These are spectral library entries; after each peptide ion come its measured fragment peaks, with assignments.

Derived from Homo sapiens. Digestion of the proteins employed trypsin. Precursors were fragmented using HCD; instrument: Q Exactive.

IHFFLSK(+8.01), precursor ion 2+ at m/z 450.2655
1) 110.072[999] [H immonium]
2) 166.061[558]
3) 251.150[536] [b2+]
4) 137.116[470] [y1-H2O+]
5) 242.159[462] [y2+]
6) 393.723[442] [y6++]
7) 295.144[324] [internal FF]
8) 155.127[324] [y1+]
9) 137.103[307]
10) 285.134[291] [internal HF]
11) 234.123[286]
12) 120.081[274] [F immonium]
13) 649.379[265] [y5+]
14) 267.149[259] [internal FF-CO]
15) 398.219[209] [b3+]
16) 414.192[196]
17) 355.243[189] [y3+]
18) 223.155[183] [a2+]
19) 432.202[180] [internal HFF]
20) 257.139[165] [internal HF-CO]
21) 185.127[164]
22) 502.312[149] [y4+]
23) 178.134[134]
24) 224.149[132] [y2-H2O+]
25) 545.286[131] [b4+]
26) 143.118[86]
27) 242.186[80]
28) 393.222[73]
29) 181.142[67]
30) 136.076[60]
31) 201.124[58] [internal LS]
32) 200.140[57]
33) 355.071[56]
34) 721.400[56]
35) 786.439[55] [y6+]
36) 444.555[51]
37) 138.066[50]
38) 322.184[47]
39) 101.071[47]
40) 506.308[47]
41) 197.129[46]
42) 384.717[45] [y6-H2O++]
43) 819.446[44]
44) 517.298[43]
45) 233.164[40]
46) 408.226[40] [internal FFL]
47) 228.134[39]
48) 280.210[39]
49) 460.197[38]
50) 129.102[37]
51) 102.055[37]
52) 129.066[37]
53) 190.133[37]
54) 157.097[36]
55) 632.315[36]
56) 410.228[35]
57) 159.091[35]
58) 614.306[35]
59) 634.364[32]
60) 183.113[30] [internal LS-H2O]
61) 818.444[30]
62) 108.118[30]
63) 120.095[29]
64) 141.103[29]
Posterior probability: 99%